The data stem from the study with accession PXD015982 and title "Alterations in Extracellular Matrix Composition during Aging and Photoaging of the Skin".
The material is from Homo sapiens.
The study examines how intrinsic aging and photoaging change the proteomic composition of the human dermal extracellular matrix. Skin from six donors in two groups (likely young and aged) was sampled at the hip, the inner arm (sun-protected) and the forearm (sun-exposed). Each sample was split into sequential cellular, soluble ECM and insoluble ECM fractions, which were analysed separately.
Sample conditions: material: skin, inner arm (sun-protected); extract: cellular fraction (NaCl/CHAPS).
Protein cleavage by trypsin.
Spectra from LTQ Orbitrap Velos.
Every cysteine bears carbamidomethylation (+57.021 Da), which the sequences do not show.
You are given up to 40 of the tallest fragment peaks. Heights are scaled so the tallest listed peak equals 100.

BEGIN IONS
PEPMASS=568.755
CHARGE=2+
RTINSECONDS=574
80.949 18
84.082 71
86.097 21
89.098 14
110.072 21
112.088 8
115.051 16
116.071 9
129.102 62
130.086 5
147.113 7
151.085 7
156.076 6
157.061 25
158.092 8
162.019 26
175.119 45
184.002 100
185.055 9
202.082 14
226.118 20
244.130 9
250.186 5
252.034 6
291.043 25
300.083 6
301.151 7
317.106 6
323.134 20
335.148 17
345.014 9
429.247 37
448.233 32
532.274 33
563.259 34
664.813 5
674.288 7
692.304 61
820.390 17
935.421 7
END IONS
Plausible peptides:
#1 SNDKEDLCR: 0.99
PTMs: only the fixed ones
Chemical formula: C43H73N15O19S
Calculated mass: 1135.4928 Da
Matched intensity: 42%
Bonds covered: 7 of 8
Protein: Serine protease inhibitor Kazal-type 5 (SPINK5, Q9NQ38)
Organism: Homo sapiens
Order not shown by the fragments: S1-N2
Identified fragments: 84.082 -> imm K-NH3, 86.097 -> imm L/I, 112.088 -> imm R-NH3, 158.092 -> y1-NH3, 175.119 -> y1, 185.055 -> b2-NH3, 202.082 -> b2, 300.083 -> b3-NH3, 317.106 -> b3, 335.148 -> y2, 448.233 -> y3, 563.259 -> y4, 674.288 -> y5-H2O, 692.304 -> y5, 820.390 -> y6, 935.421 -> y7